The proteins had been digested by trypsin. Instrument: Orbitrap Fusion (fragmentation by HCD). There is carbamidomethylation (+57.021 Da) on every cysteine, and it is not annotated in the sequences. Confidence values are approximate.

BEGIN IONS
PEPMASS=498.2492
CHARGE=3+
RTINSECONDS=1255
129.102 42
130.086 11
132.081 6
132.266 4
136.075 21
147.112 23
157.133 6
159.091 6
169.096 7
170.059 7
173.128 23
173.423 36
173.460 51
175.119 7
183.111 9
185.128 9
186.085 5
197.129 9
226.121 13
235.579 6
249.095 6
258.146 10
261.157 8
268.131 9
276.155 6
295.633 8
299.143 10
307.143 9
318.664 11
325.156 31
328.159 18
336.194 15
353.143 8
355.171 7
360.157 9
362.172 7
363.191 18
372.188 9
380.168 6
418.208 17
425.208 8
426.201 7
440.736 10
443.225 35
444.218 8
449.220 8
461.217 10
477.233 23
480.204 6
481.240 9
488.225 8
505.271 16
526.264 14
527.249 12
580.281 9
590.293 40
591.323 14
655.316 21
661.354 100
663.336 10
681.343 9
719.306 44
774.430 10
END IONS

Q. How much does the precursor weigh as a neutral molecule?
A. (m/z − 1.00728) × 3 = 1491.726 Da.

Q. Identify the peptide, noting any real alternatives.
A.
1) KNEAM[+15.9949]EIALNSEK - 99%

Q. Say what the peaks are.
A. 129.102 y1-H2O+, 130.086 y1-NH3+, 147.112 y1+, 226.121 b2-NH3+, 258.146 y2-H2O+, 276.155 y2+, 295.633 b5++, 360.157 b6++, 363.191 y3+, 372.188 b3+, 425.208 b4-H2O+, 426.201 b4-NH3+, 443.225 b4+, 477.233 y4+, 526.264 b5-CH4SO+, 661.354 y6+, 719.306 b6+, 774.430 y7+

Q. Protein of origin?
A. Putative adenylate-forming enzyme (paaK, D5RCS8), residues 85 to 97.

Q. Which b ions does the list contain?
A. b3, b4, b5 and b6.